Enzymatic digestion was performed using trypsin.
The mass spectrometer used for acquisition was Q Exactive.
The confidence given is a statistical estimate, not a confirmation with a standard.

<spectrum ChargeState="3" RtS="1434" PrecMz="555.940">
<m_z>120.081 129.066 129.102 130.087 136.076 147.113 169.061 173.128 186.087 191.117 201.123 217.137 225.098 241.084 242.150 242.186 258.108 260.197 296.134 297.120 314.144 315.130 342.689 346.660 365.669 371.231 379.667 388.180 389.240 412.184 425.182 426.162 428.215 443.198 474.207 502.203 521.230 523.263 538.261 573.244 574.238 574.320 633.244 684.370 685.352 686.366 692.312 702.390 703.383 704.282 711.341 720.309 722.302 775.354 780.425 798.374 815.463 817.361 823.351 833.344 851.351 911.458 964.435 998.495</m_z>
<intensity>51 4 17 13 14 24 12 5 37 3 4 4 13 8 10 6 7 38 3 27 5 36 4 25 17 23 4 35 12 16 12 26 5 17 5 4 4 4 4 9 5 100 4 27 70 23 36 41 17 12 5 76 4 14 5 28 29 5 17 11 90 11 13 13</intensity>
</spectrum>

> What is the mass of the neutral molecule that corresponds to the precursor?
1664.798 Da, i.e. (m/z − 1.00728) × 3.

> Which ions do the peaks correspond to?
y1 at 147.113 | y2 at 260.197 | y3 at 389.240 | y5 at 574.320 | y7 at 815.463 | b7 at 720.309 | b8 at 851.351 | b9 at 964.435 | y1-H2O at 129.102 | y1-NH3 at 130.087 | y2-H2O at 242.186 | y3-H2O at 371.231 | y6-H2O at 684.370 | y6-NH3 at 685.352 | y6-H2O 2+ at 342.689 | b8-H2O at 833.344 | a2 at 191.117 | a7 at 692.312 | a8 at 823.351 | QG internal at 186.087 | SH internal at 225.098 | LQ internal at 242.150 | QE internal at 258.108 | ASH internal at 296.134 | GQE-H2O internal at 297.120 | QGQ internal at 314.144 | GQE internal at 315.130 | GQEL internal at 428.215 | Imm-F at 120.081 | Imm-Y at 136.076

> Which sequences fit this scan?
1) FASHGGYMLQGQELK - 99%

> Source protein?
Aldehyde-alcohol dehydrogenase (adhE, A0A2T9QFM1), residues 266 to 280; it is shared, with other genes numbering 1.

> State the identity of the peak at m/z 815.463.
What appears at m/z 815.463 is y7, namely the last 7 residues (LQGQELK), charge 1+.

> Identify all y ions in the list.
y1, y2, y3, y5 and y7.